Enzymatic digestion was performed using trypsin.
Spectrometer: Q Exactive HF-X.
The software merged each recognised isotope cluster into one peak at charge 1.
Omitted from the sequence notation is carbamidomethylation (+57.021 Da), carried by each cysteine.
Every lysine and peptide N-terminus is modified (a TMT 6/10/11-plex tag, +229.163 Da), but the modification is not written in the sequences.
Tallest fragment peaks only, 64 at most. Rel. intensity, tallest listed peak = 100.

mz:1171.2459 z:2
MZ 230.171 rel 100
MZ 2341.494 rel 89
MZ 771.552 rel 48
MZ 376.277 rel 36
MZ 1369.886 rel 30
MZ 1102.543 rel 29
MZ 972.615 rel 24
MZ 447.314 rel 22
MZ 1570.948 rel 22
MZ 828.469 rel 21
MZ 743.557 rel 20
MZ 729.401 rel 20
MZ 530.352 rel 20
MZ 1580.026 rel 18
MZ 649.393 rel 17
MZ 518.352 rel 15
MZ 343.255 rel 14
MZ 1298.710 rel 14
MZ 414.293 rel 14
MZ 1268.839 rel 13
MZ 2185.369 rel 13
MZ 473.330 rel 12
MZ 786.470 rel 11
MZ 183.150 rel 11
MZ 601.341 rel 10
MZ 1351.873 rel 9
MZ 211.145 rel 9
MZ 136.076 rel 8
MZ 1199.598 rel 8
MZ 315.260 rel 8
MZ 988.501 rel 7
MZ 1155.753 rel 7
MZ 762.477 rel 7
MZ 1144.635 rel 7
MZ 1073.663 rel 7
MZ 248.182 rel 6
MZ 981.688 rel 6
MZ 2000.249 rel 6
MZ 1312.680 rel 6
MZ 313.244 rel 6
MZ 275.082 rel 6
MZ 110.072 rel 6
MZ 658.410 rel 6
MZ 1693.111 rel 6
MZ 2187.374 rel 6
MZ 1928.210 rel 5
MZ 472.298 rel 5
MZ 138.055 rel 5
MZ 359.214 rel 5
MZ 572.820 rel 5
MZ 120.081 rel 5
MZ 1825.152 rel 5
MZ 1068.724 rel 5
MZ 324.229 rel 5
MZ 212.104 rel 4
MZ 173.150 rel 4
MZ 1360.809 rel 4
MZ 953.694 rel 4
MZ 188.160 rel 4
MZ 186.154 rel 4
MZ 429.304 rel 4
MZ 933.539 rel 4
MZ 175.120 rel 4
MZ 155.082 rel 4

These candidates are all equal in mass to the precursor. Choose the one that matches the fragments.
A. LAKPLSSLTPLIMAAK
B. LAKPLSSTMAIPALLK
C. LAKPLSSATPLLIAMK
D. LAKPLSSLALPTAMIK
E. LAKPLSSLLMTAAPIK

Result: A, LAKPLSSLTPLIMAAK. A count of matched b and y ions gives 20 for A, 11 for B, 10 for C, 12 for D and 12 for E.

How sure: 99%
Peak annotations:
- 183.15: internal-PL-CO
- 211.15: internal-PL
- 230.17: intact tag
- 315.26: a1+
- 324.23: internal-PLI
- 343.26: b1+
- 376.28: y1+
- 414.29: b2+
- 429.30: y2-H2O+
- 447.31: y2+
- 518.35: y3+
- 649.39: y4+
- 743.56: a3+
- 762.48: y5+
- 771.55: b3+
- 953.69: a5+
- 972.62: y7+
- 981.69: b5+
- 1068.72: b6+
- 1073.66: y8+
- 1155.75: b7+
- 1268.84: b8+
- 1351.87: b9-H2O+
- 1360.81: y11+
- 1369.89: b9+
- 1570.95: y13+
- 1580.03: b11+
- 1693.11: b12+
- 1928.21: y14+
- 2341.49: prec+